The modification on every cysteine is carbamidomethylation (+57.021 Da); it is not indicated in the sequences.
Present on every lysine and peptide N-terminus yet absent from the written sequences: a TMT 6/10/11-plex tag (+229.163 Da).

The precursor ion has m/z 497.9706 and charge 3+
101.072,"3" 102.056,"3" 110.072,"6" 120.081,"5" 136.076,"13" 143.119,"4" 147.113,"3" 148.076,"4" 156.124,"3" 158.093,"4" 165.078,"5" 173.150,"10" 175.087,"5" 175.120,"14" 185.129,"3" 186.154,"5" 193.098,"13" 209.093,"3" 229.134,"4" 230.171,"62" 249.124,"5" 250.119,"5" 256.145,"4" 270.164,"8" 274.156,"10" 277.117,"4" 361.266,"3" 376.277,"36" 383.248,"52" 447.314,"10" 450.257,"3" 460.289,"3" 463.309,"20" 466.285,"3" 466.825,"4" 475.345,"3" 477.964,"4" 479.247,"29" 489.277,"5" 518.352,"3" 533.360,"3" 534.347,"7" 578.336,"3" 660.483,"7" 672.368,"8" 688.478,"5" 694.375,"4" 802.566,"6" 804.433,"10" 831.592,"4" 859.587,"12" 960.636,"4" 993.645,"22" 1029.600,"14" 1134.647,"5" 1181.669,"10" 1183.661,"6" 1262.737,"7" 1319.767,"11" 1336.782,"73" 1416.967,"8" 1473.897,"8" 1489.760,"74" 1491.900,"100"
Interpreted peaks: {"y1 +K": 376.277, "y2 +S": 463.309, "y3 +D": 578.336, "y5 +PE": 804.433, "b2 +TK": 688.478, "b5 +PED": 1029.600, "a2": 660.483, "precursor": 1491.900, "immonium E": 102.056, "whole tag": 230.171}
Shortlist:
#1 TKPEDSK (55%)
Precursor neutral mass: 1490.890 Da

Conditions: The sample was prepared from Cupriavidus necator H16. Recorded for this sample: strain: H16; material: cells. Enzymatic digestion was performed using trypsin. The data come from Q Exactive. Fragment peaks have been charge-reduced to 1+ wherever their charge could be determined.